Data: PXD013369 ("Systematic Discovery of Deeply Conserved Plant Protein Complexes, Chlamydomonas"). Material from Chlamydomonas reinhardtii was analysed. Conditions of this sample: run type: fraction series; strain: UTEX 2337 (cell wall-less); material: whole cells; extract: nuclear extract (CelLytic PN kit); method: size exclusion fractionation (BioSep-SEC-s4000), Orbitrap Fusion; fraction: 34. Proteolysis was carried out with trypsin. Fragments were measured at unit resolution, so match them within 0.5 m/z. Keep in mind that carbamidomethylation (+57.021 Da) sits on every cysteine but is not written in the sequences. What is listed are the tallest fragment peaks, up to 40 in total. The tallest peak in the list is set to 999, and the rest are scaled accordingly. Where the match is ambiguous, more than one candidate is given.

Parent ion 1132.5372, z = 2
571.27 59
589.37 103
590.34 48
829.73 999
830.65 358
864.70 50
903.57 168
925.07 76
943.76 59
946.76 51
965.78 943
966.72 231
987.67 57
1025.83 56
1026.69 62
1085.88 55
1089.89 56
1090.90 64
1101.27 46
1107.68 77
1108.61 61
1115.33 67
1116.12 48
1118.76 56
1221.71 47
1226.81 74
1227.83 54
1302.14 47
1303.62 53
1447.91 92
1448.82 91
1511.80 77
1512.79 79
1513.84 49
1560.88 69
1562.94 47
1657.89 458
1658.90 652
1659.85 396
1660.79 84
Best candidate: LTSASFPPQDLNEACTSAGVAK (confidence 90%)
Error: -8.5 ppm
Matched intensity: 33%
Bond coverage: 6 of 21
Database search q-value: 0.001
Protein: Methenyltetrahydrofolate synthase domain-containing protein (CHLRE_13g587450v5, A0A2K3D0U3)
Residues: 157-178
Protein's organism: Chlamydomonas reinhardtii
Neutral mass: 2263.060 Da
Ions assigned:
571.27 59 ?
589.37 103 b6-H2O
590.34 48 b6-H2O isotope
829.73 999 y16²⁺
830.65 358 ?
864.70 50 y9
903.57 168 ?
925.07 76 ?
943.76 59 ?
946.76 51 y18²⁺
965.78 943 ?
966.72 231 ?
987.67 57 ?
1025.83 56 y20²⁺
1026.69 62 b10-H2O
1085.88 55 ?
1089.89 56 ?
1090.90 64 ?
1101.27 46 ?
1107.68 77 y11
1108.61 61 y11 isotope
1115.33 67 ?
1116.12 48 ?
1118.76 56 ?
1221.71 47 ?
1226.81 74 ?
1227.83 54 ?
1302.14 47 ?
1303.62 53 ?
1447.91 92 ?
1448.82 91 ?
1511.80 77 ?
1512.79 79 ?
1513.84 49 ?
1560.88 69 y15
1562.94 47 ?
1657.89 458 y16
1658.90 652 ?
1659.85 396 ?
1660.79 84 ?